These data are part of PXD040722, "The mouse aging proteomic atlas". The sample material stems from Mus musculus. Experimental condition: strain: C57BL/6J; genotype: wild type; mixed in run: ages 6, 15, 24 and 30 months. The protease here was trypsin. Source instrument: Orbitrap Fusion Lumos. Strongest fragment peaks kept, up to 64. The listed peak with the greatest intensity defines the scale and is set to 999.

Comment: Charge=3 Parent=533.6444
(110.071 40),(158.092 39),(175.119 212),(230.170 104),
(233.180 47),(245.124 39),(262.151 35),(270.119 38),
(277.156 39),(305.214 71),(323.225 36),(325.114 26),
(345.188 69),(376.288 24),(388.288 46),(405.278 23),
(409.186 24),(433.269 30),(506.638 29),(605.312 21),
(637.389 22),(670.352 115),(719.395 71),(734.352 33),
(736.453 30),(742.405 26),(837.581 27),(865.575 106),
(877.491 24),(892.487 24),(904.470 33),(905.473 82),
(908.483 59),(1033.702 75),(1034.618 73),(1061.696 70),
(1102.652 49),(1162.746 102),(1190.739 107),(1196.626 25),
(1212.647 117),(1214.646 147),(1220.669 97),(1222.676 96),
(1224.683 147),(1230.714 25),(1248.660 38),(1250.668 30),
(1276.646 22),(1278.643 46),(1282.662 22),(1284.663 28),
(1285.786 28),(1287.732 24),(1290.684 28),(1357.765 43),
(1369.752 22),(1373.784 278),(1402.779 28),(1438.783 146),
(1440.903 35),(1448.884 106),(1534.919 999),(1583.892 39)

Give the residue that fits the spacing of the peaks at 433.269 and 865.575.
Observed 432.306, residue mass 432.302, matched to lysine (K) with a TMTpro tag.

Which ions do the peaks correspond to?
y1: 175.119
y2: 262.151
y3: 409.186
y6: 734.352
b1: 433.269
b2: 865.575
b4: 1061.696
b5: 1190.739
y1-NH3: 158.092
y2-NH3: 245.124
y3-CH4SO: 345.188
y6-CH4SO: 670.352
y7-CH4SO: 1102.652
a1: 405.278
a2: 837.581
a4: 1033.702
a5: 1162.746
tag ion: 305.214

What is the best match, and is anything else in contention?
(tmtpro)-QK(tmtpro)PVEM(ox)SR
How sure: 99%

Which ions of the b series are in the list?
b1, b2, b4 and b5.

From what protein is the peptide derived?
Platelet endothelial cell adhesion molecule (Pecam1, Q08481), residues 621 to 628.

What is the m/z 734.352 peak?
m/z: 734.352 | Ion: y6 | Description: the last 6 residues (PVEMSR), charge 1+